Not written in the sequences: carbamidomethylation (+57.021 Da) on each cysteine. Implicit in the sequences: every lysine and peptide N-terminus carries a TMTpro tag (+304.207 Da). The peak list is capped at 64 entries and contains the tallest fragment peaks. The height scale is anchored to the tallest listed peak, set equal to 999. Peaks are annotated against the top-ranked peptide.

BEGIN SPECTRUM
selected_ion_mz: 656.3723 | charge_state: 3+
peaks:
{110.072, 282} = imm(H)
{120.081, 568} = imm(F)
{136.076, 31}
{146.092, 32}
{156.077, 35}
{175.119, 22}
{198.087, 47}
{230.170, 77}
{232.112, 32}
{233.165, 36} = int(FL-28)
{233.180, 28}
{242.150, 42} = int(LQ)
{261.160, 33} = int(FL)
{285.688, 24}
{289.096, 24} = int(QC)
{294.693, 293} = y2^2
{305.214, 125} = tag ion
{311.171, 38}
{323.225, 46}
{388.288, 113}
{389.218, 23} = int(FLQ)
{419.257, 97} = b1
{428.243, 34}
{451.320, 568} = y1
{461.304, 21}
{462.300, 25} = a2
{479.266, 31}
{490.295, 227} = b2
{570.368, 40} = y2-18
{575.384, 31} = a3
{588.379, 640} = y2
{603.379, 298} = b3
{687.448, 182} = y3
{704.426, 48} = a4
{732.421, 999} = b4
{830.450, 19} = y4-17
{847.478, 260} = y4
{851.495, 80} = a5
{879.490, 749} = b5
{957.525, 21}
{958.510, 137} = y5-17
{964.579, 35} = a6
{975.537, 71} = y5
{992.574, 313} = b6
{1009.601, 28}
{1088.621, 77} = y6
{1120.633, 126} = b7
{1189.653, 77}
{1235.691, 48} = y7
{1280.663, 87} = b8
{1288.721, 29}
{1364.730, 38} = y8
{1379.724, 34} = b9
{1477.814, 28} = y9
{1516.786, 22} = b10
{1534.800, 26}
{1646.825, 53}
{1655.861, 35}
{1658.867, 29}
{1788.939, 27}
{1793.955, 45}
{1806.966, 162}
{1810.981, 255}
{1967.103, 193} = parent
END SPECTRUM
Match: NALEFLQCVHK
Reliability: 0.99
Modifications: only the fixed ones; Theoretical neutral mass: 1966.0955 Da; Error: -0.2 ppm; Protein: Carnitine O-palmitoyltransferase 2, mitochondrial (CPT2, A0A9F2N695); Location: 637-647; Precursor neutral mass: 1966.095 Da; Residues the ladder does not order: none

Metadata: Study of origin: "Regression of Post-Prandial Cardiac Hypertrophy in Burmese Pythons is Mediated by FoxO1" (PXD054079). The analysed material came from Python bivittatus. Conditions of this sample: material: heart ventricle tissue; mixed: pooled feeding timepoints (TMT multiplex). Enzymatic digestion was performed using trypsin. The instrument was Q Exactive HF-X. Multiply charged fragments may be listed at their singly charged m/z, since the data were charge-deconvoluted.